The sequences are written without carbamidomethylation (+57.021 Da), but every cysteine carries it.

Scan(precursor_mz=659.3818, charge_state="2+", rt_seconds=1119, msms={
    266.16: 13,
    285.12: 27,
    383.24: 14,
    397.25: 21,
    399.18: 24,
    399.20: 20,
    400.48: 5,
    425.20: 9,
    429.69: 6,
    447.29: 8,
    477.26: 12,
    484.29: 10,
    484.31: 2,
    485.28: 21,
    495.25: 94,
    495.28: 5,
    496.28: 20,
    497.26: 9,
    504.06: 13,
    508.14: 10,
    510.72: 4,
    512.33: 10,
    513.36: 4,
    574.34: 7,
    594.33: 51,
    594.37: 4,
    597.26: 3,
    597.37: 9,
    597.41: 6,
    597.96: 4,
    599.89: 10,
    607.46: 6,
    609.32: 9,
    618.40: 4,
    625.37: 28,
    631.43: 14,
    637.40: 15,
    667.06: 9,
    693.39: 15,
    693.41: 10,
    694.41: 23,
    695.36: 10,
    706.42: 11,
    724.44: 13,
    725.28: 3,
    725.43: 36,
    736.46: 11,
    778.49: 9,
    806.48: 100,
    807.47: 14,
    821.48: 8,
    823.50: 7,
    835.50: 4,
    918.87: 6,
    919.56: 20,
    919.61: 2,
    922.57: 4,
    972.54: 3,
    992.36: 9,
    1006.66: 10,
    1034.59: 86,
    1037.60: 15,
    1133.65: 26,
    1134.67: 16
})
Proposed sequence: SPVDILVVPIHE, 99%
Monoisotopic mass: 1316.7340 Da
Intensity explained: 48%
Observed mass: 1316.749 Da
Fragment matches:
m/z 285.12: y2
m/z 495.25: y4
m/z 594.33: y5
m/z 693.39: y6
m/z 806.48: y7
m/z 919.56: y8
m/z 1034.59: y9
m/z 1133.65: y10
m/z 399.18: b4
m/z 625.37: b6
m/z 823.50: b8
m/z 706.42: b7-H2O

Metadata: The study asks how the small protein TsrA represses the type III secretion system 2 regulator VtrB in Vibrio parahaemolyticus. His-tagged TsrA on Ni-NTA beads was incubated with bacterial lysate, and a co-purifying band of about 17 kDa was cut from an SDS-PAGE gel and identified by LC-MS/MS. Experimental condition: organism: Vibrio parahaemolyticus; strain: RIMD2210633. The protease used was trypsin.